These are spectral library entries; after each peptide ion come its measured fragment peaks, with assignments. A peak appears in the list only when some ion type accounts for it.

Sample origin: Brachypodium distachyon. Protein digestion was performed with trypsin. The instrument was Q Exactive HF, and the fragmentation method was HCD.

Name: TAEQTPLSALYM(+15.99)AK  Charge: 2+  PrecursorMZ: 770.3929
129.1023, 54 "y1-H2O"
130.0861, 13 "y1-NH3"
136.0758, 18 "Y immonium"
145.0973, 52 "a2"
147.1127, 32 "y1"
173.0922, 73 "b2"
183.1492, 19 "PL-CO internal"
201.0876, 15 "AE internal"
201.1227, 9 "y2-NH3"
211.1436, 15 "PL internal"
212.1024, 20 "QT-H2O internal"
218.1496, 14 "y2"
230.1133, 20 "QT internal"
240.0981, 40 "EQ-H2O internal"
258.1091, 37 "EQ internal"
284.1229, 11 "b3-H2O"
302.1344, 35 "b3"
329.1453, 10 "AEQ internal"
365.1852, 17 "y3"
412.1799, 8 "b4-H2O"
430.1914, 17 "b4"
495.2234, 9 "ALYM(+15.99) internal"
505.2706, 9 "y9++"
513.2316, 17 "b5-H2O"
514.2171, 7 "b5-NH3"
528.2462, 24 "y4"
531.2446, 19 "b5"
641.3286, 14 "y5"
712.3732, 16 "y6"
735.3992, 12 "y7-CH4SO"
799.4062, 27 "y7"
945.5413, 63 "y9-CH4SO"
1009.5394, 100 "y9"
1110.5870, 27 "y10"
Assignment confidence: 99%

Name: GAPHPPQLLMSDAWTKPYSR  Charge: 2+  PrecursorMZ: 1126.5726
110.0717, 11 "H immonium"
175.1194, 9 "y1"
207.1244, 38 "PH-CO internal"
208.1081, 3 "b3-H2O"
226.1191, 13 "b3"
235.1188, 33 "PH internal"
323.1730, 7 "PPQ internal"
335.1824, 45 "a4"
363.1776, 80 "b4"
432.2354, 6 "a5"
436.2589, 9 "PPQL internal"
460.2295, 15 "b5"
505.2462, 3 "y4-NH3"
522.2664, 36 "y4"
650.3663, 9 "y5"
680.3832, 4 "PPQLLM internal"
685.3431, 5 "b7"
751.4064, 6 "y6"
798.4230, 3 "b8"
896.9620, 5 "y15++"
911.5214, 4 "b9"
936.4935, 3 "y16-H2O++"
936.9730, 4 "y16-NH3++"
937.4858, 7 "y7"
945.4856, 100 "y16++"
1005.0125, 3 "y17-H2O++"
1008.5268, 31 "y8"
1014.0137, 3 "y17++"
1042.5492, 3 "b10"
1062.5361, 13 "y18++"
1117.5665, 6 "precursor-H2O++"
1118.0526, 7 "precursor-NH3++"
1123.5540, 3 "y9"
1210.5940, 8 "y10"
1244.6100, 10 "b12"
1341.6351, 8 "y11"
1454.7158, 10 "y12"
1567.8005, 6 "y13"
1695.8417, 3 "y14"
1730.8707, 6 "b16"
1792.9210, 22 "y15"
1889.9742, 54 "y16"
Assignment confidence: 99%

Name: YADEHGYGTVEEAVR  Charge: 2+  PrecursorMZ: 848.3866
110.0716, 42 "H immonium"
136.0755, 23 "Y immonium"
158.0924, 7 "y1-NH3"
171.1129, 6 "AV internal"
175.1189, 65 "y1"
195.0886, 12 "HG internal"
207.1127, 14 "a2"
235.1093, 8 "b2"
245.0767, 7 "DE internal"
249.0990, 8 "EH-H2O internal"
267.1086, 18 "EH internal"
345.2250, 19 "y3"
350.1370, 16 "b3"
358.1552, 9 "HGY internal"
382.1380, 6 "DEH internal"
451.1828, 6 "a4"
474.2696, 12 "y4"
479.1729, 5 "b4"
588.2418, 32 "a5"
600.2936, 5 "y11-H2O++"
603.3149, 11 "y5"
609.3015, 26 "y11++"
616.2352, 30 "b5"
664.8187, 6 "y12-H2O++"
673.2611, 13 "b6"
673.8228, 7 "y12++"
702.3807, 11 "y6"
731.3379, 10 "y13++"
766.8533, 7 "y14++"
803.4329, 11 "y7"
808.3337, 6 "a7"
836.3177, 13 "b7"
839.3884, 13 "precursor-H2O++"
860.4469, 51 "y8"
1023.5120, 29 "y9"
1080.5337, 100 "y10"
1217.5962, 17 "y11"
Assignment confidence: 99%